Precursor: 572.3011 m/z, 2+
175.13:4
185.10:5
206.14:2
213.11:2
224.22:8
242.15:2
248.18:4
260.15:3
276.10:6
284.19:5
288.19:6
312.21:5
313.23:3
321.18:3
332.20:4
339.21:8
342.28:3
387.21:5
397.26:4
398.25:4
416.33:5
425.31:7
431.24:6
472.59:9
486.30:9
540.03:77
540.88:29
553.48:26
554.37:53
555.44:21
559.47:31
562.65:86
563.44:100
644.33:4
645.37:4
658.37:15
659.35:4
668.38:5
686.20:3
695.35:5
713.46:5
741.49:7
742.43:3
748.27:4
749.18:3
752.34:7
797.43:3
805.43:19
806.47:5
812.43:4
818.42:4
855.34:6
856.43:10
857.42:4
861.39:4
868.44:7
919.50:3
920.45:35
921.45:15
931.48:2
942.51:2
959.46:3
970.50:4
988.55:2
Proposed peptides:
#1 SK[Label:13C(6)15N(2)]DFVQVM[Oxidation]R[Label:13C(6)15N(4)] [confident]
Modified residues: a heavy SILAC label on K2, oxidation on M8 and a heavy SILAC label on R9
Monoisotopic mass: 1142.5873 Da
Precursor error: +0.3 ppm
Explained intensity: 39%
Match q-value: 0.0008
Protein: DNA-dependent protein kinase catalytic subunit (PRKDC, P78527)
Protein positions: 2417-2425
Measured neutral mass: 1142.588 Da
Order taken from the database: S1-K2
Peak annotations:
175.13:4 (unknown)
185.10:5 (y1)
206.14:2 (b2-H2O)
213.11:2 (unknown)
224.22:8 (b2)
242.15:2 (unknown)
248.18:4 (unknown)
260.15:3 (unknown)
276.10:6 (unknown)
284.19:5 (unknown)
288.19:6 (unknown)
312.21:5 (unknown)
313.23:3 (unknown)
321.18:3 (b3-H2O)
332.20:4 (y2)
339.21:8 (b3)
342.28:3 (unknown)
387.21:5 (unknown)
397.26:4 (unknown)
398.25:4 (unknown)
416.33:5 (unknown)
425.31:7 (unknown)
431.24:6 (y3)
472.59:9 (unknown)
486.30:9 (b4)
540.03:77 (unknown)
540.88:29 (unknown)
553.48:26 (unknown)
554.37:53 (unknown)
555.44:21 (unknown)
559.47:31 (y4)
562.65:86 (unknown)
563.44:100 (p-H2O 2+)
644.33:4 (unknown)
645.37:4 (unknown)
658.37:15 (y5)
659.35:4 (y5 isotope)
668.38:5 (unknown)
686.20:3 (unknown)
695.35:5 (b6-H2O)
713.46:5 (b6)
741.49:7 (unknown)
742.43:3 (unknown)
748.27:4 (unknown)
749.18:3 (unknown)
752.34:7 (unknown)
797.43:3 (unknown)
805.43:19 (y6)
806.47:5 (y6 isotope)
812.43:4 (b7)
818.42:4 (unknown)
855.34:6 (unknown)
856.43:10 (unknown)
857.42:4 (unknown)
861.39:4 (unknown)
868.44:7 (unknown)
919.50:3 (unknown)
920.45:35 (y7)
921.45:15 (y7 isotope)
931.48:2 (a8)
942.51:2 (b8-NH3)
959.46:3 (b8)
970.50:4 (unknown)
988.55:2 (unknown)

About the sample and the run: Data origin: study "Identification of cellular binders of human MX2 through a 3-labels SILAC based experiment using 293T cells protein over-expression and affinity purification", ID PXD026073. Origin (species): Homo sapiens. Proteins were proteolysed with trypsin. The mass spectrometer used for acquisition was LTQ Orbitrap Velos. Low-resolution MS/MS; allow 0.5 m/z on fragment masses.